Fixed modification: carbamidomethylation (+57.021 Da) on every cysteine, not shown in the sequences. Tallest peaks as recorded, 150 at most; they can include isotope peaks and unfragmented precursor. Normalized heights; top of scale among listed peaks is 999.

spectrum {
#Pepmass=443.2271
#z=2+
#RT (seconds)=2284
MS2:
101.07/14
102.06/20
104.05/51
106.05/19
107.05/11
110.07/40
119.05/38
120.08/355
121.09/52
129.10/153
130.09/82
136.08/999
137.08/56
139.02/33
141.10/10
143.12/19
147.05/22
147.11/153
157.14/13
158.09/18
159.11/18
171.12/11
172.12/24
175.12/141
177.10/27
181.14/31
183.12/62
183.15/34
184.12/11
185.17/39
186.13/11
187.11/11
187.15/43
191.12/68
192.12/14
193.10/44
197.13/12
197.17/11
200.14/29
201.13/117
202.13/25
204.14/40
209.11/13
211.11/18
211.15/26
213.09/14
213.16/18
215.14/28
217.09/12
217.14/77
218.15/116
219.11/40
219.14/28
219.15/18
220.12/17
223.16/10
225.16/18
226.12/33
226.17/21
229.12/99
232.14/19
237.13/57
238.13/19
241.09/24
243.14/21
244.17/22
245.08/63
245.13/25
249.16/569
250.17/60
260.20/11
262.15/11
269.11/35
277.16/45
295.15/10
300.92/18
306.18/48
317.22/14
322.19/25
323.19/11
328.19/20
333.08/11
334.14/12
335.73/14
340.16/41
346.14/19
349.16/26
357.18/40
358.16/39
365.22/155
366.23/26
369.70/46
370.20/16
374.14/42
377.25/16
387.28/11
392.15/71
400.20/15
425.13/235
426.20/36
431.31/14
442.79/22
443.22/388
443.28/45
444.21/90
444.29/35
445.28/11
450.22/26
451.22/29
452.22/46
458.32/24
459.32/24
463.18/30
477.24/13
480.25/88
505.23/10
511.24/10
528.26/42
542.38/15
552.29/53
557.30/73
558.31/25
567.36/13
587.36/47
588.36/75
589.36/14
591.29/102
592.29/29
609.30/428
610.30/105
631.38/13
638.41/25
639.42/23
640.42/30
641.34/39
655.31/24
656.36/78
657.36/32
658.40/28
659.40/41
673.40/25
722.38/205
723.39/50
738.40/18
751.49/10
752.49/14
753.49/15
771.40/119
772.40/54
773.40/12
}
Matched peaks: immonium E at 102.06; immonium F at 120.08; immonium F isotope at 121.09; y1-H2O at 129.10; y1-NH3 at 130.09; immonium Y at 136.08; immonium Y isotope at 137.08; y1 at 147.11; int. FA-CO at 191.12; int. FA-CO isotope at 192.12; y2-H2O at 200.14; y2-NH3 at 201.13; y2-NH3 isotope at 202.13; int. IE-CO at 215.14; int. ED-CO at 217.09; y2 at 218.15; int. FA at 219.11; int. IE at 243.14; int. ED at 245.08; a2 at 249.16; a2 isotope at 250.17; b2 at 277.16; int. DFA at 334.14; int. IED-H2O at 340.16; int. IED at 358.16; y3 at 365.22; y3 isotope at 366.23; int. EDF-H2O at 374.14; int. EDF at 392.15; y4 at 480.25; int. IEDF at 505.23; y5-H2O at 591.29; y5-H2O isotope at 592.29; y5 at 609.30; y5 isotope at 610.30; y6 at 722.38; y6 isotope at 723.39
Possible identities:
  YIEDFAK | 0.99
PTMs: none | Molecular formula: C42H60N8O13 | Calculated monoisotopic mass: 884.4280 Da | Matched intensity: 54% | Bonds covered: 6 of 6 | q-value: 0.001 | Order taken from the database: none

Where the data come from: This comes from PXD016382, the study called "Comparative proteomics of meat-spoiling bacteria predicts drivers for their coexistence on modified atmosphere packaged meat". Recorded for this sample: material: bacterial cells; medium: meat simulation medium; time: exponential growth phase. Digestion enzyme: trypsin. The instrument was Q Exactive HF-X, and the fragmentation method was HCD.